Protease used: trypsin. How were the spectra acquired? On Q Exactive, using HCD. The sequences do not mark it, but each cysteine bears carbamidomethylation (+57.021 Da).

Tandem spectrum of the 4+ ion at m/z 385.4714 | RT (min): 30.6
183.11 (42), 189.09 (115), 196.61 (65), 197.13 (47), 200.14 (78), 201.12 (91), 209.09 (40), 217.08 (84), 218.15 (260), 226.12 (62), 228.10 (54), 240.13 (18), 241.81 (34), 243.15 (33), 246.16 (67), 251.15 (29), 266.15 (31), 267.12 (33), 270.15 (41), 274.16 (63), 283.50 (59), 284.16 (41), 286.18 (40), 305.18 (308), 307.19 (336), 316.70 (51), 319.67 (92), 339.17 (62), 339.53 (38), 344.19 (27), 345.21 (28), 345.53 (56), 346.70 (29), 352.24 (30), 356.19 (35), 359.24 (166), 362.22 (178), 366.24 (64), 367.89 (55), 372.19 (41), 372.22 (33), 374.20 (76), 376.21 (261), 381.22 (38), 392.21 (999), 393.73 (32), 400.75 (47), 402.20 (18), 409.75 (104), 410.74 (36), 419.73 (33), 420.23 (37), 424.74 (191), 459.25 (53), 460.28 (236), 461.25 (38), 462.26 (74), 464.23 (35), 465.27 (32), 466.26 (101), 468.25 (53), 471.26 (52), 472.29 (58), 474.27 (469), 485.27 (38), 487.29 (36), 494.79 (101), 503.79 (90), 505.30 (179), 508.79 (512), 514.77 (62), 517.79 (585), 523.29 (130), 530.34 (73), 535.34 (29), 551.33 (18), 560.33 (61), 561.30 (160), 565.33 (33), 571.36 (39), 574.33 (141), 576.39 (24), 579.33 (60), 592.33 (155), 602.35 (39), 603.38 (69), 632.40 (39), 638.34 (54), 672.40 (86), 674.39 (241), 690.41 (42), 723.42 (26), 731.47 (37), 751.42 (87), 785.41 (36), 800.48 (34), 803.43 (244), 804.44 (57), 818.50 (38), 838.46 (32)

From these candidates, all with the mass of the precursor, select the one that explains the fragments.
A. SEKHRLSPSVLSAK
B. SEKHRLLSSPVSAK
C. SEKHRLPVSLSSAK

SEKHRLPVSLSSAK, labeled C. Matched fragment ions of the b and y series: 12 for A, 8 for B and 18 for C.

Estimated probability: 0.99
Fragment matches: 392.21 is y(4)+; 517.79 is b(9)++; 508.79 is b(9)-H2O++; 474.27 is b(8)++; 305.18 is y(3)+; 376.21 is b(6)++; 218.15 is y(2)+; 424.74 is b(7)++; 505.30 is y(5)+; 592.33 is y(6)+; 574.33 is b(10)++; 189.09 is a(2)+; 319.67 is b(5)++; 201.12 is y(2)-NH3+; 751.42 is b(6)+; 217.08 is b(2)+; 200.14 is y(2)-H2O+; 374.20 is y(4)-H2O+; 196.61 is y(4)++; 283.50 is b(7)+++; 345.53 is b(9)+++; 638.34 is b(5)+; 197.13 is internal-PV; 284.16 is internal-PVS; 487.29 is y(5)-H2O+; 464.23 is b(4)-H2O+; 565.33 is b(10)-H2O++; 465.27 is b(8)-H2O++; 266.15 is internal-PVS-H2O; 251.15 is b(6)+++